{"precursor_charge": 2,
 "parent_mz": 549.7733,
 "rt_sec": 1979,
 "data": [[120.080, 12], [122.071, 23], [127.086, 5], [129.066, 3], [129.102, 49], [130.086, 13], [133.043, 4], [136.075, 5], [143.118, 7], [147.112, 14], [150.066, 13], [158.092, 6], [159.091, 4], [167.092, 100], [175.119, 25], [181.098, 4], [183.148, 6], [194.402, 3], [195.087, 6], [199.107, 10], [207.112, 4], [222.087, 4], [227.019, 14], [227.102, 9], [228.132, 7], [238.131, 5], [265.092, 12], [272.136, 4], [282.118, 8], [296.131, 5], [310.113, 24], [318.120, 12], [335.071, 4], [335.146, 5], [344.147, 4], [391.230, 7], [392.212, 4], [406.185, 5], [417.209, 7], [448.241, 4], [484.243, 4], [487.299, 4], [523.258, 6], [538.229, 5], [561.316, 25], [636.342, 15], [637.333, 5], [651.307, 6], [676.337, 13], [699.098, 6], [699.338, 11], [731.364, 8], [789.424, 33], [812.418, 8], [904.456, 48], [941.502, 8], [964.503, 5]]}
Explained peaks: 175.12 is y1 +R, 335.15 is y2 +C[Carbamidomethyl], 448.24 is y3 +I, 561.32 is y4 +L, 676.34 is y5 +D, 789.42 is y6 +L, 904.46 is y7 +D, 195.09 is b1 +[Carbamidomethyl]-H, 310.11 is b2 +D, 538.23 is b4 +LD, 651.31 is b5 +L, 158.09 is y1-NH3, 318.12 is y2-NH3, 167.09 is a1, 282.12 is a2, 344.15 is internal DLD, 133.04 is immonium C(cam)
Top hit: [Carbamidomethyl]-HDLDLIC[Carbamidomethyl]R
ID confidence: moderate
Also possible: H[Carbamidomethyl]DLDLIC[Carbamidomethyl]R (very weak)
The site of the modification is ambiguous.
Observed mass: 1097.532 Da

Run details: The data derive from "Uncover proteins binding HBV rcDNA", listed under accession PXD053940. Organism: Homo sapiens. Cleavage enzyme: trypsin. Spectra were recorded on Orbitrap Exploris 480 using HCD fragmentation.